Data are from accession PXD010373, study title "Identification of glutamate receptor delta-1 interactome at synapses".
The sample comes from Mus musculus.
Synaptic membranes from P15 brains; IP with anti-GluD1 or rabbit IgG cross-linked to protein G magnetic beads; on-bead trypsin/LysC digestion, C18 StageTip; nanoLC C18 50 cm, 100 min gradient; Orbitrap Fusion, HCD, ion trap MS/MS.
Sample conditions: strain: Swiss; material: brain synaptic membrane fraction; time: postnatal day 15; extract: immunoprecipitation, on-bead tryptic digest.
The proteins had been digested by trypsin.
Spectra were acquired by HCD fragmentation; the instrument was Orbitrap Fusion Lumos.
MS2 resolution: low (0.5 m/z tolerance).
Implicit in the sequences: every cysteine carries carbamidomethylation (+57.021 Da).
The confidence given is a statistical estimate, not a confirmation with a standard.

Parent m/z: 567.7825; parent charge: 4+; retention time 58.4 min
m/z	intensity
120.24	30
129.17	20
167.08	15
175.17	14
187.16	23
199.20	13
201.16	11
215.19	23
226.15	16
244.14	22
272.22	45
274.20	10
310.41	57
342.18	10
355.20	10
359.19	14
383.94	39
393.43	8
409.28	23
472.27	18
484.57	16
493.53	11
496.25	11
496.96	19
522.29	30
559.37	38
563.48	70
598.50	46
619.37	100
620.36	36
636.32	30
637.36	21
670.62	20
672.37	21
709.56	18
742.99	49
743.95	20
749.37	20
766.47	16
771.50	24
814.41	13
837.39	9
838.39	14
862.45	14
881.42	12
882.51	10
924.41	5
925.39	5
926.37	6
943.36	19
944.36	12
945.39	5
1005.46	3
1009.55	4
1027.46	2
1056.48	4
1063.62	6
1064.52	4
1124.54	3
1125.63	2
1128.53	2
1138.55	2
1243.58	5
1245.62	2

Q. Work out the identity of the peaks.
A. [(175.17, "y1"), (272.22, "y2"), (409.28, "y3"), (522.29, "y4"), (619.37, "y5"), (310.41, "y5^2"), (766.47, "y6"), (383.94, "y6^2"), (881.42, "y7"), (1009.55, "y8"), (1124.54, "y9"), (598.50, "y10^2"), (1005.46, "y17^2"), (670.62, "y17^3"), (359.19, "b6^2"), (749.37, "y6-NH3"), (814.41, "b7-NH3"), (943.36, "b8-NH3"), (1056.48, "b9-NH3"), (742.99, "b13-H2O^2"), (120.24, "F immonium"), (620.36, "y5 13C"), (944.36, "b8-NH3 13C"), (1125.63, "y9 13C")]

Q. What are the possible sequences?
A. QMSEKLNELADQDFPLHPR
Probability: 99%
Lower-ranked matches: none found

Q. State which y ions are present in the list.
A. y1, y2, y3, y4, y5, y6, y7, y8, y9, y10 and y17.

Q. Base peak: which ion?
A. It is y5 at m/z 619.37: the last 5 residues (PLHPR), charge 1+.